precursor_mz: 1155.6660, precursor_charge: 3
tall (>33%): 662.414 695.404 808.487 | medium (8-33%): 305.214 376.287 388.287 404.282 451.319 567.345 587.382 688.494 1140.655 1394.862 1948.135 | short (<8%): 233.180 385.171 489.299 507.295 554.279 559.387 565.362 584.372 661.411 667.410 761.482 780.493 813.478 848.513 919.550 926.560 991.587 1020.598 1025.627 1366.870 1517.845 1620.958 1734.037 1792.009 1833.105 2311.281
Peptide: [TMTpro]-VYQIPGK[TMTpro]PEIVDPASELTASVPNK[TMTpro] [0.99]
Chemical formula: C139[13C]21H261N31[15N]6O46; Calculated mass: 3463.9748 Da; Intensity explained: 84%; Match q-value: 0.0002; Measured neutral mass: 3463.976 Da; Residues whose order the peaks leave open: P5-K7, P8-E9, P13-L17
Ions assigned:
cleaved tag: 305.214
a1: 376.287
int(PASE): 385.171
b1: 404.282
y1: 451.319
int(PEIVD): 554.279
y2: 565.362
b2: 567.345
int(PGK[TMTpro]): 587.382
y3: 662.414
a3: 667.410
b3: 695.404
y4: 761.482
a4: 780.493
b4: 808.487
int(PGK[TMTpro]PE): 813.478
y5: 848.513
y6: 919.550
int(PGK[TMTpro]PEI): 926.560
y7: 1020.598
a7: 1366.870
b7: 1394.862
y12: 1517.845
b9: 1620.958
b10: 1734.037
b11: 1833.105
b12: 1948.135

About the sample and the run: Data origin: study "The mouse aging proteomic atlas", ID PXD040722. The biological material was derived from Mus musculus. Recorded for this sample: strain: C57BL/6J; genotype: wild type; mixed in run: ages 6, 15, 24 and 30 months. Enzyme: trypsin. Measurements were performed with Orbitrap Fusion Lumos as the instrument.